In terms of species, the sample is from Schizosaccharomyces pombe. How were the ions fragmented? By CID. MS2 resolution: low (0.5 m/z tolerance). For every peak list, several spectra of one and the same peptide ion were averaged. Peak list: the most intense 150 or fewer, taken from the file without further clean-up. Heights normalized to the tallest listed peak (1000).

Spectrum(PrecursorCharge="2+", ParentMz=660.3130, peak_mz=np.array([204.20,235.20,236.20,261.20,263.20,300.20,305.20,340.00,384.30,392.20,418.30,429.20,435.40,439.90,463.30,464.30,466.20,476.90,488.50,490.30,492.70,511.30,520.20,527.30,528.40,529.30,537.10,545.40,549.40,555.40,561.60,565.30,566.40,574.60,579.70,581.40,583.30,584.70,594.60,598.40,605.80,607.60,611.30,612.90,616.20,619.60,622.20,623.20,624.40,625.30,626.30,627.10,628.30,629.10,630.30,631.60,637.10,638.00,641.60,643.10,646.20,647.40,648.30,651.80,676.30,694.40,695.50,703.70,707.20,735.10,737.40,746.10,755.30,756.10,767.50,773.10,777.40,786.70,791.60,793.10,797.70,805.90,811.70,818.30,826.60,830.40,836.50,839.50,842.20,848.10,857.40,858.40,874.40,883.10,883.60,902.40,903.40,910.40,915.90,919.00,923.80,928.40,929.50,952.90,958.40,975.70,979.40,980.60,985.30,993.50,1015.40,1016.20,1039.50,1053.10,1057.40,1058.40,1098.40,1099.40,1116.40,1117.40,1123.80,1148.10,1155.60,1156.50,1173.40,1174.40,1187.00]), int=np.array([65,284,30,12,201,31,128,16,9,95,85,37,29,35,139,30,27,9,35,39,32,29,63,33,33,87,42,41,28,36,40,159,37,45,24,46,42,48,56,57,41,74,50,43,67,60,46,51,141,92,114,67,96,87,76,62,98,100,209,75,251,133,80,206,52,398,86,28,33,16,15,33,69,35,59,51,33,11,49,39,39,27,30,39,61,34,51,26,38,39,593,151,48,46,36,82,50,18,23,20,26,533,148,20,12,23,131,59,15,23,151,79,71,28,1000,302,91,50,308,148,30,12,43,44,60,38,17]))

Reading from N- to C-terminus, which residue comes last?
K = lysine.

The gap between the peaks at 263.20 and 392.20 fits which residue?
The spacing of 129.00 matches glutamate (E), whose residue mass is 129.04.

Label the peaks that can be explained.
y2 204.20, a2 235.20, b2 263.20, y3 305.20, b3 392.20, y4 418.30, b4 463.30, b4 isotope 464.30, y9^2+ 529.30, y5 565.30, y5 isotope 566.40, b5 626.30, y6-H2O 676.30, y6 694.40, y6 isotope 695.50, b6-H2O 737.40, b6 755.30, y7 857.40, y7 isotope 858.40, b7 902.40, b7 isotope 903.40, y8-H2O 910.40, y8 928.40, y8 isotope 929.50, b8 1015.40, y9-H2O 1039.50, y9 1057.40, y9 isotope 1058.40, b9-H2O 1098.40, b9-H2O isotope 1099.40, b9 1116.40, b9 isotope 1117.40, b10-H2O 1155.60

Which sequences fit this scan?
YVEAYEM[+15.9949]ITGK
Estimated probability: 99%
Lower-ranked matches: nothing close